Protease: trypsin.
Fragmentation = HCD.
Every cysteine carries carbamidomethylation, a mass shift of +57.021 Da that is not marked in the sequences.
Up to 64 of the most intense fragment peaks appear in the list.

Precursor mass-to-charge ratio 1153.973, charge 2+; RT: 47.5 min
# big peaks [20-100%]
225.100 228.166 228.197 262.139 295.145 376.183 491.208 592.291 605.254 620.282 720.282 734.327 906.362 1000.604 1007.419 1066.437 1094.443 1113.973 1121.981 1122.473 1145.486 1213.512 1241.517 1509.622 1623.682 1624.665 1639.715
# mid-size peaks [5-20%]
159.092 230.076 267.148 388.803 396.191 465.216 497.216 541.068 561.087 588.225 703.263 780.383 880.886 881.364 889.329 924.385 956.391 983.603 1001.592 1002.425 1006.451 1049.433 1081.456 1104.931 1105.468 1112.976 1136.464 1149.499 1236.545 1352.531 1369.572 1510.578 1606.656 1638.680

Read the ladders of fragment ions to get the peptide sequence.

Since the precursor at m/z 1153.973 has charge 2+, its neutral mass is 2305.931 Da.

y series, C-terminal residue first, counted from water plus a proton (19.018):
y2 262.139: +243.121 = maybe D + K, or R + S; order not shown
y3 376.183: +114.044 = N
y4 491.208: +115.025 = D
y5 605.254: +114.046 = N
y6 720.282: +115.028 = D
y7 906.362: +186.080 = W
y8 1007.419: +101.057 = T
y9 1094.443: +87.024 = S
y10 1241.517: +147.074 = F
y11 1369.572: +128.055 = Q
MH+ exceeds the last y ion by 937.37, corresponding to an unread stretch

b-ion ladder, read starting at the N-terminus, from a single proton (1.007):
b2 295.145: +294.138 = tentatively F + F
b3 396.191: +101.046 = T
b5 620.282: +224.091 = maybe H + S; order not shown
b6 734.327: +114.045 = N
b 1066.437: +332.110 = an unread stretch
b 1213.512: +147.075 = F

Joining the ladders at b 734.327 and y 1369.572: 204.05 = maybe G + M(+15.99); order not shown

Together the steps give <gap 294.138>T<gap 224.091>N<gap 204.05>QFSTWDNDN<gap 243.121>, with each open stretch written as its mass.

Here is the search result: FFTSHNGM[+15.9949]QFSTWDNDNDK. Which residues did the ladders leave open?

FF weighs 294.137, for the gap of 294.138.
SH weighs 224.091, for the gap of 224.091.
GM[+15.9949] weighs 204.057, for the gap of 204.05.
DK weighs 243.122, for the gap of 243.121.
Its calculated mass is 2305.933 Da, and the precursor gives 2305.931.

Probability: 0.99
Explained peaks:
720.282: y6
605.254: y5
906.362: y7
376.183: y3
1094.443: y9
1007.419: y8
734.327: b6
592.291: a5
491.208: y4
295.145: b2
1213.512: b10
1241.517: y10
262.139: y2
1509.622: y13-CH4SO
1121.981: precursor-CH4SO 2+
620.282: b5
225.100: int SH
1066.437: b9
588.225: y5-NH3
1369.572: y11
924.385: y16-CH4SO 2+
703.263: y6-NH3
1236.545: b11-CH4SO
267.148: a2
889.329: y7-NH3
465.216: b4-H2O
1049.433: b9-NH3
1352.531: y11-NH3
230.076: int DN
956.391: y16 2+
396.191: b3
159.092: W immonium